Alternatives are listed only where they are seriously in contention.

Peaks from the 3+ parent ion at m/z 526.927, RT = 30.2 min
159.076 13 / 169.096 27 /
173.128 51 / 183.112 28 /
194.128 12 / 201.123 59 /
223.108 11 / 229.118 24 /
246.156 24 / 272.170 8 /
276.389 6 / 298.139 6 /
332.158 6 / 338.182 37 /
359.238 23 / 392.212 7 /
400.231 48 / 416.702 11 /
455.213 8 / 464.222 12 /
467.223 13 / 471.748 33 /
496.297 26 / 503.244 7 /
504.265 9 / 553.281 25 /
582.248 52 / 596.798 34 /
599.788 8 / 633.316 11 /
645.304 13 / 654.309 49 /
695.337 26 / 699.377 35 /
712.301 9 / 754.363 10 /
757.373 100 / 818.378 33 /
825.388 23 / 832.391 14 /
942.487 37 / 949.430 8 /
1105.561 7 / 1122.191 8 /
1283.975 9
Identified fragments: b2 (159.076); y2 (246.156); y3 (359.238); y7^2+ (471.748); y4 (496.297); y12^3+ (503.244); y8^2+ (553.281); y9^2+ (596.798); y10-H2O^2+ (645.304); y10^2+ (654.309); y12^2+ (754.363); y6 (757.373); y7 (942.487); y8 (1105.561)
ID: ASIDSYK[+57.0215]TC[+57.0215]HLAR
How sure: 90%
Mods: carbamidomethylation on K7 and carbamidomethylation on C9
Backbone bonds with an ion: 10 of 12
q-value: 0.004
Measured neutral mass: 1577.759 Da
Residues the ladder does not order: T8-C9, A12-R13

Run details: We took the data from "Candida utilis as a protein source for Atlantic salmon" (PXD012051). Material from Salmo salar was analysed. Sample conditions: material: blood plasma. Cleaved with trypsin. Measurements were performed with Q Exactive as the instrument.